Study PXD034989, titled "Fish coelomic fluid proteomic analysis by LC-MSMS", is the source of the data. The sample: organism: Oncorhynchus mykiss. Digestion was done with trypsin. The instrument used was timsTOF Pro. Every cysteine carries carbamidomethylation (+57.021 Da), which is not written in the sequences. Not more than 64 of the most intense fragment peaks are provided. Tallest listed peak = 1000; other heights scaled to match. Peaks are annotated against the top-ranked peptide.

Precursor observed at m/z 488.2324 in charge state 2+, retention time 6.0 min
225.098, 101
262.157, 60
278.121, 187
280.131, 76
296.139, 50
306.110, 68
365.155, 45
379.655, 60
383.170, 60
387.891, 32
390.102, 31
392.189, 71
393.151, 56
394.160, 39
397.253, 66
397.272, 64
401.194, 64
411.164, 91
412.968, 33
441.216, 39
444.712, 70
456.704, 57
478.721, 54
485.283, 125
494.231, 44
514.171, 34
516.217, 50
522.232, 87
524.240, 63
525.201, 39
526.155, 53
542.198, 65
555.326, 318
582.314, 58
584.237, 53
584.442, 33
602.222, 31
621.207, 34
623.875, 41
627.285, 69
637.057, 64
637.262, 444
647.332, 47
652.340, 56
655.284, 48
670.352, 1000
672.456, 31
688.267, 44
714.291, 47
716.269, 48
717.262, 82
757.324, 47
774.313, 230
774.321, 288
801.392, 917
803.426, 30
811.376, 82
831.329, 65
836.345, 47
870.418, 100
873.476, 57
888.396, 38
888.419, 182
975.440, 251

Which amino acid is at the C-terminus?
It is lysine (K).

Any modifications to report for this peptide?
No modifications to list.

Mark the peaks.
225.10 (int(SH)) | 278.12 (a3) | 306.11 (b3) | 392.19 (y7-18^2) | 397.25 (y3) | 401.19 (y7^2) | 444.71 (y8^2) | 555.33 (y5) | 652.34 (y6-18) | 670.35 (y6) | 688.27 (a7) | 716.27 (b7) | 801.39 (y7) | 870.42 (y8-18) | 888.42 (y8)

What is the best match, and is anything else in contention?
SSMDASHIK, secure

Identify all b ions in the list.
b3 and b7.

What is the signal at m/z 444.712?
That's y8^2 at m/z 444.712, in other words the last 8 residues (SMDASHIK), charge 2+.

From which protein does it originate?
Complement C5 (c5, A0A8C7QHH6, Oncorhynchus mykiss), residues 58 to 66; number of other genes with the same peptide: 1.